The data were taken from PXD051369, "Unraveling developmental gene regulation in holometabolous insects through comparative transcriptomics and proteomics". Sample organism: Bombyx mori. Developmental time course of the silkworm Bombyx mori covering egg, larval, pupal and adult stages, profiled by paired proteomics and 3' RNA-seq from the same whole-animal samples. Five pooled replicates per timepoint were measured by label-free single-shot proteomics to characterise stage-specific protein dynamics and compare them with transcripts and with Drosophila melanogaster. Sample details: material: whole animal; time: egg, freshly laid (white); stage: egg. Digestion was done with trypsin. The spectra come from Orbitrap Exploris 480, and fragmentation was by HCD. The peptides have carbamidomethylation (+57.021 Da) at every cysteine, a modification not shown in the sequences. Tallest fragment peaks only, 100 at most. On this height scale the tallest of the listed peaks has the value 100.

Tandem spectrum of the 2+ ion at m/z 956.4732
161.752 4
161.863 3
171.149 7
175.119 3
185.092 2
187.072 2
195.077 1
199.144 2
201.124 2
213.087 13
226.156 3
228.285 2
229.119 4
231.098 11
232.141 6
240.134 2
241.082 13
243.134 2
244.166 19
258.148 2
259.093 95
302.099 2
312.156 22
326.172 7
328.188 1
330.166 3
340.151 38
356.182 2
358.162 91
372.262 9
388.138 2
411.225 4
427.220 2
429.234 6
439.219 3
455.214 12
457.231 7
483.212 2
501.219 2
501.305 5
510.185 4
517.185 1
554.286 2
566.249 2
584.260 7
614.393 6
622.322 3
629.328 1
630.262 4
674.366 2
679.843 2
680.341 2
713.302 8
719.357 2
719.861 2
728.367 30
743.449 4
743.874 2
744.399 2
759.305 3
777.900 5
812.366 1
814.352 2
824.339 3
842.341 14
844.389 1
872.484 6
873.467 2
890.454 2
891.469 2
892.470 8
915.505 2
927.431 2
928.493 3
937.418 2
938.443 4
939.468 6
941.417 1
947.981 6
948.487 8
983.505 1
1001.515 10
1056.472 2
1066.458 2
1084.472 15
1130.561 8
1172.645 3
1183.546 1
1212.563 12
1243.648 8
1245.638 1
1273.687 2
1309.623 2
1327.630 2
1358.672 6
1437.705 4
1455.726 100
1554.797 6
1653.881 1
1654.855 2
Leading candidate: EEVVPDLEEEELEKPK
Match confidence: 0.99
Modifications: none | Calculated monoisotopic mass: 1910.9361 Da | Error: -2.2 ppm | Share of listed intensity explained: 78% | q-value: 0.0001 | Stretches of unproven order: P15-K16
Labelled peaks: 1455.726 y12, 259.093 b2, 358.162 b3, 340.151 b3-H2O, 728.367 y12²⁺, 312.156 int. VPD, 244.166 y2, 213.087 int. PD, 241.082 b2-H2O, 455.214 int. PDLE, 231.098 a2, 1001.515 y8, 372.262 y3, 1243.648 y10, 1130.561 y9, 713.302 int. PDLEEE, 326.172 int. PDL, 457.231 b4, 171.149 int. VV-CO, 584.260 int. PDLEE, 1554.797 y13, 1358.672 y11, 429.234 a4, 872.484 y7, 614.393 y5, 777.900 y13²⁺, 501.305 y4, 1437.705 y12-H2O, 229.119 int. EV, 411.225 int. VVPD, 622.322 y10²⁺, 226.156 y2-H2O, 439.219 b4-H2O, 330.166 a3, 201.124 int. EV-CO, 185.092 int. PD-CO, 680.341 y11²⁺ isotope, 199.144 int. VV, 240.134 int. EK-H2O, 679.843 y11²⁺, 243.134 int. LE, 719.861 y12-NH3²⁺, 719.357 y12-H2O²⁺, 501.219 int. LEEE, 258.148 int. EK, 388.138 int. EEE, 554.286 b5, 983.505 y8-H2O, 328.188 int. EVV